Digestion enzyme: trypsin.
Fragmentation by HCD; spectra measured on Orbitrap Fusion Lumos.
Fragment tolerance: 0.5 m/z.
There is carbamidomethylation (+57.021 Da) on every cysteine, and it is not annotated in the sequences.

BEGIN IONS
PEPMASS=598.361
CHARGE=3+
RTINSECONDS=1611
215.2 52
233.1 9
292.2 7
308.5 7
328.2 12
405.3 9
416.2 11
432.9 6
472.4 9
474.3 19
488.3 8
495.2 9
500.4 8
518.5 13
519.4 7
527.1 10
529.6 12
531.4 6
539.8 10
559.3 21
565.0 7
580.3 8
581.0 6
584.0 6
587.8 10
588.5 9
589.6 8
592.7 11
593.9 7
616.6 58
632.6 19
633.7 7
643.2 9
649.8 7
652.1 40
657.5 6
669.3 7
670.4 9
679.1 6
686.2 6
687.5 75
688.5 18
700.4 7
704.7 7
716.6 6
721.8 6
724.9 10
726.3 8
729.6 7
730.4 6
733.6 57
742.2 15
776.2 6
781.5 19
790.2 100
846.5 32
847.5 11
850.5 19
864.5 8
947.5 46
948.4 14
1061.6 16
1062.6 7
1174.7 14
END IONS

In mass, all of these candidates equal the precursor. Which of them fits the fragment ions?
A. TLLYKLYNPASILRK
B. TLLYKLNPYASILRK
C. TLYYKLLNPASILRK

The answer is B. Number of matched b and y ions: 17 for A, 21 for B and 11 for C.

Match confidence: 99%
Labelled peaks: b2 at 215.2 | b3 at 328.2 | y3 at 416.2 | b8^2 at 472.4 | y8^2 at 474.3 | y13^3 at 527.1 | y9^2 at 531.4 | b10-18^2 at 580.3 | y10^2 at 587.8 | prec-18^3 at 592.7 | y5 at 616.6 | y11^2 at 652.1 | y6-18 at 669.3 | y6-17 at 670.4 | y6 at 687.5 | y6 M+1 at 688.5 | y12-17^2 or y12-18^2 at 724.9 | y12^2 at 733.6 | y13^2 at 790.2 | b7 or y14^2 at 846.5 | y7 at 850.5 | y8 at 947.5 | y8 M+1 at 948.4 | y9 at 1061.6 | y9 M+1 at 1062.6 | y10 at 1174.7